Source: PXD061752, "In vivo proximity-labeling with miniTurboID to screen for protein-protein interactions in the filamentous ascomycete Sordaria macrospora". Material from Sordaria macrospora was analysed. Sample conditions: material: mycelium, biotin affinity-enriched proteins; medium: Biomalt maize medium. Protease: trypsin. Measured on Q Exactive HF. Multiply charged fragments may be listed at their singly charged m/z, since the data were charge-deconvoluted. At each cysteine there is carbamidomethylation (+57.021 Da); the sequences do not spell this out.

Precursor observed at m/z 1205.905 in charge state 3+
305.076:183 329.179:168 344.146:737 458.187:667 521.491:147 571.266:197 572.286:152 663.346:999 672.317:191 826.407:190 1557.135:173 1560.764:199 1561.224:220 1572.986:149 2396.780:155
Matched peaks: 329.179 int(NIT), 344.146 b3+, 458.187 b4+, 571.266 b5+, 663.346 y6+, 672.317 b6+, 826.407 y7+
Best hit: [+27.9949]-SVENITPADPANPDSIEQVANEAGGVWYPNSAFK
Chance of being right: 0.40
Alternatives: other [0.60]
Precursor neutral mass: 3614.693 Da